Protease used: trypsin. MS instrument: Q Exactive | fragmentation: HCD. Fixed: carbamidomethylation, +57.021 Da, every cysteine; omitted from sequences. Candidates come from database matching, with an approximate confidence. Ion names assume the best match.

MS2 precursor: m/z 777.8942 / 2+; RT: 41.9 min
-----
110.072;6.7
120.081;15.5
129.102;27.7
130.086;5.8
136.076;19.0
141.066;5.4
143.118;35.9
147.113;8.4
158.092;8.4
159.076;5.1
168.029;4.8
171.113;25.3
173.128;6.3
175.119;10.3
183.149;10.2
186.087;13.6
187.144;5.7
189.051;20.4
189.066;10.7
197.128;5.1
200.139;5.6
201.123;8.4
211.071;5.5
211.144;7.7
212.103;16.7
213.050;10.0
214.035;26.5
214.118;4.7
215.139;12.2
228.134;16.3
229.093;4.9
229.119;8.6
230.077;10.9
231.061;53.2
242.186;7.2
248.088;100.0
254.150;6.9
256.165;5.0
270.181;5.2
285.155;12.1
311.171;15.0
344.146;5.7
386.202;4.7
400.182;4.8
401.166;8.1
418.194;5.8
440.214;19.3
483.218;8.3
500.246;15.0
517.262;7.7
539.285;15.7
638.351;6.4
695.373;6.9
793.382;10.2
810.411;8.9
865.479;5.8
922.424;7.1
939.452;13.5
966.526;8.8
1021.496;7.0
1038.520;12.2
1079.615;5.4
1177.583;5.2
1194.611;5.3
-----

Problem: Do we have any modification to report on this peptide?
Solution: Negative.

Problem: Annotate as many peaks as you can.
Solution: 248.088 -> y2; 418.194 -> y4; 517.262 -> y5; 159.076 -> b2; 386.202 -> b4; 500.246 -> b5; 810.411 -> b8; 939.452 -> b9; 1038.520 -> b10; 1194.611 -> b12; 230.077 -> y2-H2O; 231.061 -> y2-NH3; 344.146 -> y3-NH3; 400.182 -> y4-H2O; 401.166 -> y4-NH3; 141.066 -> b2-H2O; 254.150 -> b3-H2O; 483.218 -> b5-NH3; 793.382 -> b8-NH3; 922.424 -> b9-NH3; 1021.496 -> b10-NH3; 1177.583 -> b12-NH3; 256.165 -> internal-VVG; 270.181 -> internal-VGI; 285.155 -> internal-GIN; 311.171 -> internal-PNV; 440.214 -> internal-PNVE; 539.285 -> internal-PNVEV; 638.351 -> internal-PNVEVV

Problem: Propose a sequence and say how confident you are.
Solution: ASLNNPNVEVVGIND (0.99)

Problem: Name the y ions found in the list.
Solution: y2, y4 and y5.

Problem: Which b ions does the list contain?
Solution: b2, b4, b5, b8, b9, b10 and b12.

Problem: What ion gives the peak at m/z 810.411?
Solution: m/z 810.411 represents b8, namely the first 8 residues (ASLNNPNV), charge 1+.

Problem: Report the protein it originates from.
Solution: Glyceraldehyde-3-phosphate dehydrogenase (Cthe_0137, A3DBP9, Acetivibrio thermocellus), residues 20 to 34.